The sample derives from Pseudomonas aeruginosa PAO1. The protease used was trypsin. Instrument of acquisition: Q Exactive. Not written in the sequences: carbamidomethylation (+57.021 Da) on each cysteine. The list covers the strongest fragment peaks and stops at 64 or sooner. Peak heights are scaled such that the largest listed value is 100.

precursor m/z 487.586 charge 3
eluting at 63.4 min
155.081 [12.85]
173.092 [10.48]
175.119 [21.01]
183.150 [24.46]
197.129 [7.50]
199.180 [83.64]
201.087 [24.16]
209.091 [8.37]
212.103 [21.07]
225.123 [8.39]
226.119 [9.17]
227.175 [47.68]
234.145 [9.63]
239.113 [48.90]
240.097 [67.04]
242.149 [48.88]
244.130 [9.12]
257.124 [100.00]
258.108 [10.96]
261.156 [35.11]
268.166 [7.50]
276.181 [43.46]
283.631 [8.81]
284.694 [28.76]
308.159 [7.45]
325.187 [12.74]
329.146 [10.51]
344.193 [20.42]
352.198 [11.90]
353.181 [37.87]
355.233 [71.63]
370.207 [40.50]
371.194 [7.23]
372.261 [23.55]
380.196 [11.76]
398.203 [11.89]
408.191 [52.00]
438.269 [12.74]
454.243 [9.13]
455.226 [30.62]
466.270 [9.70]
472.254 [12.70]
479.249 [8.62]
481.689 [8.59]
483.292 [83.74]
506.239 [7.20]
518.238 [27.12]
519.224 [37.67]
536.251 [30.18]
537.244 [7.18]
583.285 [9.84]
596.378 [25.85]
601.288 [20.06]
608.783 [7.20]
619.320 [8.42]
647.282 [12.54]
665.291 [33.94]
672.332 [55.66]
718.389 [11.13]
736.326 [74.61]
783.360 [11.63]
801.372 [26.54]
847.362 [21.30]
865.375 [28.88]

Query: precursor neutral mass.
With 1.00728 as the proton mass, (m/z − 1.00728) × 3 = 1459.736 Da.

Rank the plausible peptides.
IIQQIEAEQM[Oxidation]NK
How sure: very high, 99%

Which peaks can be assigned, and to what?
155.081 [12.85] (unknown)
173.092 [10.48] (int. EA-CO)
175.119 [21.01] (unknown)
183.150 [24.46] (unknown)
197.129 [7.50] (unknown)
199.180 [83.64] (a2)
201.087 [24.16] (int. EA)
209.091 [8.37] (unknown)
212.103 [21.07] (unknown)
225.123 [8.39] (unknown)
226.119 [9.17] (unknown)
227.175 [47.68] (b2)
234.145 [9.63] (unknown)
239.113 [48.90] (unknown)
240.097 [67.04] (int. EQ-H2O)
242.149 [48.88] (int. IQ)
244.130 [9.12] (y2-NH3)
257.124 [100.00] (int. QQ)
258.108 [10.96] (int. EQ)
261.156 [35.11] (y2)
268.166 [7.50] (unknown)
276.181 [43.46] (unknown)
283.631 [8.81] (unknown)
284.694 [28.76] (unknown)
308.159 [7.45] (unknown)
325.187 [12.74] (unknown)
329.146 [10.51] (int. AEQ)
344.193 [20.42] (y3-CH4SO)
352.198 [11.90] (unknown)
353.181 [37.87] (int. QIE-H2O)
355.233 [71.63] (b3)
370.207 [40.50] (int. IQQ)
371.194 [7.23] (int. QIE)
372.261 [23.55] (unknown)
380.196 [11.76] (unknown)
398.203 [11.89] (unknown)
408.191 [52.00] (y3)
438.269 [12.74] (unknown)
454.243 [9.13] (unknown)
455.226 [30.62] (unknown)
466.270 [9.70] (b4-NH3)
472.254 [12.70] (y4-CH4SO)
479.249 [8.62] (unknown)
481.689 [8.59] (unknown)
483.292 [83.74] (b4)
506.239 [7.20] (unknown)
518.238 [27.12] (y4-H2O)
519.224 [37.67] (y4-NH3)
536.251 [30.18] (y4)
537.244 [7.18] (unknown)
583.285 [9.84] (unknown)
596.378 [25.85] (b5)
601.288 [20.06] (unknown)
608.783 [7.20] (y10-H2O²⁺)
619.320 [8.42] (unknown)
647.282 [12.54] (y5-H2O)
665.291 [33.94] (y5)
672.332 [55.66] (y6-CH4SO)
718.389 [11.13] (unknown)
736.326 [74.61] (y6)
783.360 [11.63] (unknown)
801.372 [26.54] (y7-CH4SO)
847.362 [21.30] (y7-H2O)
865.375 [28.88] (y7)

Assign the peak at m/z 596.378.
The signal at m/z 596.378 corresponds to b5, namely the first 5 residues (IIQQI), charge 1+.

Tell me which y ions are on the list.
y2, y3, y4, y5, y6 and y7.

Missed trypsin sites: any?
Zero.